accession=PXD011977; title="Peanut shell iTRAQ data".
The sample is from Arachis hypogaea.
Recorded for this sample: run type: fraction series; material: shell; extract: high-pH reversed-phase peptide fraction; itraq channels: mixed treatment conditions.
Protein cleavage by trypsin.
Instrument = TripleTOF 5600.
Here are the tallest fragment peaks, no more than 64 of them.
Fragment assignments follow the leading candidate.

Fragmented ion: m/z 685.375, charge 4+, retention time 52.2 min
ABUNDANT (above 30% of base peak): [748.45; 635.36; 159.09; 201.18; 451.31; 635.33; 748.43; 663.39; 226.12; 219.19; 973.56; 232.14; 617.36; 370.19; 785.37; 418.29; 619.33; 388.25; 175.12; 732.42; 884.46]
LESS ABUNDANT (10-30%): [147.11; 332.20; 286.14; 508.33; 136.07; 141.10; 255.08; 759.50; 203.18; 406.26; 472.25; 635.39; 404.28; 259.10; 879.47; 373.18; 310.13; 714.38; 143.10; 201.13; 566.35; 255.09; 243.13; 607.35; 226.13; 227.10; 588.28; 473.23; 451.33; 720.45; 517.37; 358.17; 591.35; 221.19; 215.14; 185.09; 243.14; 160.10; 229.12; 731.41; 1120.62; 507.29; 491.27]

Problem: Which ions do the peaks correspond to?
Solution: [(451.31, "y1"), (566.35, "y2"), (663.39, "y3"), (332.20, "y3^2"), (879.47, "y5"), (406.26, "b1"), (635.36, "b3"), (748.45, "b4"), (973.56, "b6"), (1120.62, "b7"), (732.42, "y4-H2O"), (617.36, "b3-H2O"), (731.41, "b4-NH3"), (720.45, "a4"), (286.14, "internal AVD"), (472.25, "internal PQFV"), (714.38, "internal PQFVLE")]

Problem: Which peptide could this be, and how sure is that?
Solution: [+304.2054]-TTQIPQFVLEAVDIESPDK[+304.2054] - 0.99